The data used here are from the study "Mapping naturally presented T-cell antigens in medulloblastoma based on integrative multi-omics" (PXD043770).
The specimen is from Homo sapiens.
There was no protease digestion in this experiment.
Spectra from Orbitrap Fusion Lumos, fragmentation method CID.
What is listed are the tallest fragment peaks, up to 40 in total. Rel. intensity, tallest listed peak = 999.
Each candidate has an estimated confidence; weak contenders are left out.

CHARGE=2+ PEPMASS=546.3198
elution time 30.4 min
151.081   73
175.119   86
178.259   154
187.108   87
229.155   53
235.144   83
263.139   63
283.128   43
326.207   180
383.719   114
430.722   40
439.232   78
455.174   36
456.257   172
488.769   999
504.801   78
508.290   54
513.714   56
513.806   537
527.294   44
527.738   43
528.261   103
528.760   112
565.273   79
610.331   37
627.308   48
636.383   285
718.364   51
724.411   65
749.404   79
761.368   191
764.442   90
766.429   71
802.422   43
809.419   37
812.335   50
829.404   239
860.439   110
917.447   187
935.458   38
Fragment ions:
m/z 229.155: y2 +PL
m/z 326.207: y3 +P
m/z 636.383: y6 +PGR
m/z 456.257: b4
m/z 610.331: b6 +PG
m/z 766.429: b7 +R
m/z 383.719: b7 2+
m/z 439.232: b4-NH3
m/z 749.404: b7-NH3
Assignment: RAVEPGRPPL
Probability: 90%
PTMs: none
Molecular formula: C48H82N16O13
Monoisotopic mass: 1090.6247 Da
Precursor error: +0.3 ppm
Share of listed intensity explained: 21%
Bond coverage: 4 of 9
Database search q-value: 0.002
Protein match: E3 ubiquitin-protein ligase RNF187 (RNF187, Q5TA31)
Protein positions: 59-68
Organism: Homo sapiens
Neutral mass: 1090.625 Da